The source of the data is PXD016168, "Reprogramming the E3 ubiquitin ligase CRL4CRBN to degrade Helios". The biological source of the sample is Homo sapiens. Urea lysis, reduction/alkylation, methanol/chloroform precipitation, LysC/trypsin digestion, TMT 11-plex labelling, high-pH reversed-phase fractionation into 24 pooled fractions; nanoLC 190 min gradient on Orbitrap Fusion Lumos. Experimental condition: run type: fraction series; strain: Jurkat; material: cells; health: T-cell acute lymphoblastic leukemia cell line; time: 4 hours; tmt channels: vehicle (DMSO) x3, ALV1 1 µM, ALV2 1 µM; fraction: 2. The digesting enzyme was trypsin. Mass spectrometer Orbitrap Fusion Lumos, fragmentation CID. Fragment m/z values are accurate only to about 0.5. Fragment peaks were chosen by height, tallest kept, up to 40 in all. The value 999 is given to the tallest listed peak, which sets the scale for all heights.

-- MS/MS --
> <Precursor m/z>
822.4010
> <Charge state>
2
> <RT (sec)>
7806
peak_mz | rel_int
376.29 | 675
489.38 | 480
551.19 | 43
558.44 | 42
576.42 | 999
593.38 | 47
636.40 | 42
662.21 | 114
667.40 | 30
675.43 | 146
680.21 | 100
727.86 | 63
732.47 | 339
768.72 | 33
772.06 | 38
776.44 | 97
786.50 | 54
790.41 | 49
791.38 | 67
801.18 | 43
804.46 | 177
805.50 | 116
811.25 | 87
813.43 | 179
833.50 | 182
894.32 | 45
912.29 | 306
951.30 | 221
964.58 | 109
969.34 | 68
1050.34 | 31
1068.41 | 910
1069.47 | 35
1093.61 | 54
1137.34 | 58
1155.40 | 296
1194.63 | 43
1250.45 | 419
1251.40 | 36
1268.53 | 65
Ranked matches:
1. (+42.01)-MEM(+15.99)TEMTGVSLK(+229.16) (65%)
2. (+42.01)-M(+15.99)EMTEMTGVSLK(+229.16) (35%)
The doubt is over which residue is modified.
From protein: Pseudouridylate synthase 7 homolog (PUS7, Q96PZ0) | Protein positions: 1-12 | Taxon: Homo sapiens | Neutral mass: 1642.787 Da
Peak labels (top candidate): [(376.29, "y(1)"), (489.38, "y(2)"), (551.19, "b(4)"), (558.44, "y(3)-H2O"), (576.42, "y(3)"), (662.21, "b(5)-H2O"), (675.43, "y(4)"), (680.21, "b(5)"), (732.47, "y(5)"), (811.25, "b(6)"), (813.43, "p-H2O++"), (833.50, "y(6)"), (894.32, "b(7)-H2O"), (912.29, "b(7)"), (951.30, "b(8)-H2O"), (964.58, "y(7)"), (969.34, "b(8)"), (1050.34, "b(9)-H2O"), (1068.41, "b(9)"), (1069.47, "b(9) iso1"), (1093.61, "y(8)"), (1137.34, "b(10)-H2O"), (1155.40, "b(10)"), (1194.63, "y(9)"), (1250.45, "b(11)-H2O"), (1251.40, "b(11)-H2O iso1"), (1268.53, "b(11)")]